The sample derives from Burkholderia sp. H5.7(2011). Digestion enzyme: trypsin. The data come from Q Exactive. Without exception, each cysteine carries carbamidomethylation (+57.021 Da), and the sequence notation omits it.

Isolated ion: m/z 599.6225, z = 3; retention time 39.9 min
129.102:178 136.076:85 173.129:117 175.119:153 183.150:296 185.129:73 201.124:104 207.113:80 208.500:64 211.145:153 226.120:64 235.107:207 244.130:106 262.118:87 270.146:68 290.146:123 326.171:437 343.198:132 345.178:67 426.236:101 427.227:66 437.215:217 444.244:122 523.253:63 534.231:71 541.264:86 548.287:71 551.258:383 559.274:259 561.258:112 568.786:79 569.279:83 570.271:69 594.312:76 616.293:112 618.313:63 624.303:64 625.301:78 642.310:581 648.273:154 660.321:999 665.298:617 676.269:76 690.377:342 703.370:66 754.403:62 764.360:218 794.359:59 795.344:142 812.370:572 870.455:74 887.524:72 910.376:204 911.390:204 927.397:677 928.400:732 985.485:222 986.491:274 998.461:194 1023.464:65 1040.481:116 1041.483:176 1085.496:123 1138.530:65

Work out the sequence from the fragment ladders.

The neutral mass of the precursor (m/z 599.6225, 3+) is 1795.846 Da.

y ions: C-terminus first, starting mass water plus a proton (19.018):
y2 290.146: +271.128 = a gap (could be D + R, in either order)
y3 437.215: +147.069 = F
y4 551.258: +114.043 = N
y5 665.298: +114.040 = N
y6 812.370: +147.072 = F
y7 927.397: +115.027 = D
y8 1040.481: +113.084 = L/I
Subtract the last y ion from the whole peptide (MH+): 756.37 = residues not identified by this step

Stepping through the b ions from the N-terminus, beginning from a proton (1.007):
b2 244.130: +243.123 = a gap (could be D + K, or R + S, in either order)
b3 343.198: +99.068 = V
b4 444.244: +101.046 = T
b5 559.274: +115.030 = D
b6 660.321: +101.047 = T
b8 870.455: +210.134 = a gap (could be L/I + P, in either order)
b9 985.485: +115.030 = D

Given the precursor mass, the b ion at 660.321 and the y ion at 1040.481 break bonds that are 97.06 apart: P

Reading, N- to C-terminus: <gap 243.123>VTDTPLDFNNF<gap 271.128> (unresolved stretches are given as masses). Each L may be isoleucine.

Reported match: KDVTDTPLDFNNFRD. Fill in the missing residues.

KD accounts for the 243.123 gap (calc. 243.122).
RD accounts for the 271.128 gap (calc. 271.128).
Whole peptide: calculated 1795.838 Da, measured 1795.846.

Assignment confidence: 0.99
Matched peaks: 173.129 -> int. VT-CO | 183.150 -> int. PL-CO | 201.124 -> int. VT | 211.145 -> int. PL | 226.120 -> b2-H2O | 244.130 -> b2 | 262.118 -> int. FN | 290.146 -> y2 | 326.171 -> b3-NH3 | 343.198 -> b3 | 426.236 -> b4-H2O | 437.215 -> y3 | 444.244 -> b4 | 534.231 -> y4-NH3 | 541.264 -> b5-H2O | 551.258 -> y4 | 559.274 -> b5 | 642.310 -> b6-H2O | 648.273 -> y5-NH3 | 660.321 -> b6 | 665.298 -> y5 | 794.359 -> y6-H2O | 795.344 -> y6-NH3 | 812.370 -> y6 | 870.455 -> b8 | 910.376 -> y7-NH3 | 927.397 -> y7 | 928.400 -> y7 iso1 | 985.485 -> b9 | 986.491 -> b9 iso1 | 1023.464 -> y8-NH3 | 1040.481 -> y8